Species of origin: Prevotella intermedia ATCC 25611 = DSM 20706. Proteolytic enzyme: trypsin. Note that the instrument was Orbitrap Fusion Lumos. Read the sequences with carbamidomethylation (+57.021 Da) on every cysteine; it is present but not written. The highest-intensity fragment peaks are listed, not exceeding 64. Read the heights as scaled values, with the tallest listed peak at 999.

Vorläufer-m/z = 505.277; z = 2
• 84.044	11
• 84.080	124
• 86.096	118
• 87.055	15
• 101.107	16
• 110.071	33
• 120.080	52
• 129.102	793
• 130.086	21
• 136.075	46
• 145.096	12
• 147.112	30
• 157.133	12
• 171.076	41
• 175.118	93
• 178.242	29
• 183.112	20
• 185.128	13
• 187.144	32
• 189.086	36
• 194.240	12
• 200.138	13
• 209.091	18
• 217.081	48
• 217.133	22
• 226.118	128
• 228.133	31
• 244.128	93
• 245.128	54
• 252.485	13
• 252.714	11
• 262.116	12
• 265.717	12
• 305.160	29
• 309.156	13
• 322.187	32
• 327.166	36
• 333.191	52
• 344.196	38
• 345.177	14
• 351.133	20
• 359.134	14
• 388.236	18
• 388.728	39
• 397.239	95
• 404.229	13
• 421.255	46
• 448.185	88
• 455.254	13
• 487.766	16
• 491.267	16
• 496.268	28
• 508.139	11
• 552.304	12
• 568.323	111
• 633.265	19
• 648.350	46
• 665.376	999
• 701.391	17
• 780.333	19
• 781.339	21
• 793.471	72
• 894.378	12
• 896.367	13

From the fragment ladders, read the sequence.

At charge 2+, a precursor m/z of 505.277 gives a neutral mass of 1008.539 Da.

y ladder as read from the C-terminus, with water plus a proton (19.018) as the base:
y1 175.118: +156.100 = R
y2 322.187: +147.069 = F
y3 421.255: +99.068 = V
y4 568.323: +147.068 = F
y5 665.376: +97.053 = P
y6 793.471: +128.095 = K
Last y ion to MH+: 216.08 = a gap that could be D + T, or E + S

b ladder, read from the N-terminal end, beginning with a proton (1.007):
b2 217.081: +216.074 = a gap that could be D + T, or E + S
b3 345.177: +128.096 = K

Together the steps give [216.074]KPFVFR, with each open stretch written as its mass.

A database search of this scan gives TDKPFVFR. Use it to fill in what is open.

TD accounts for the 216.074 gap (calc. 216.075).
Calculated mass 1008.539 Da; observed 1008.539 Da.

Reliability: 99%
Explained peaks: y1 (175.118); y2 (322.187); y3 (421.255); y4 (568.323); y5 (665.376); y5++ (333.191); y6 (793.471); y6++ (397.239); b2 (217.081); b3 (345.177); y2-NH3 (305.160); y3-NH3 (404.229); y5-NH3 (648.350); y6-NH3++ (388.728); b3-H2O (327.166); a2 (189.086); p-H2O++ (496.268); int PF-CO (217.133); int DK (244.128); int PF (245.128); int PFV (344.196); int PFVF (491.267); imm K-NH3 (84.080); imm K (101.107); imm F (120.080)